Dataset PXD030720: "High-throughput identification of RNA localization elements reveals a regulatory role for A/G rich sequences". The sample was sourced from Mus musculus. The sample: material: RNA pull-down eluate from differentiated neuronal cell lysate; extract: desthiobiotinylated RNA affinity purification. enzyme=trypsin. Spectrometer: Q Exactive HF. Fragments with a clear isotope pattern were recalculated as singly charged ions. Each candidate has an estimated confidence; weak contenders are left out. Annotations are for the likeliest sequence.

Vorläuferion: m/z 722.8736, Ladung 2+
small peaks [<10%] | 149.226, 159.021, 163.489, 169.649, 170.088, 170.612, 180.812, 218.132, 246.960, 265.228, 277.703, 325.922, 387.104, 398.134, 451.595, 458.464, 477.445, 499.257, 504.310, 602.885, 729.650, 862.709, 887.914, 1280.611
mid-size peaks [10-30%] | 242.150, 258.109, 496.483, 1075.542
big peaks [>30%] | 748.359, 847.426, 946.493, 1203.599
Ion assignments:
242.15  b2
258.11  QE internal
499.26  b4
748.36  y6
847.43  y7
946.49  y8
1075.54  y9
1203.60  y10
Candidates, best first: {"LQQEVVSTEQQR": "90%"}
Modified residues: none | Formula: C59H101N19O23 | Calculated mass: 1443.7318 Da | Share of listed intensity explained: 66% | Bond coverage: 5 of 11 | Source protein: A-kinase anchor protein 9 (Akap9, Q70FJ1) | Protein positions: 2319-2330 | Measured neutral mass: 1443.733 Da | Residues whose order the peaks leave open: L1-Q2, S7-R12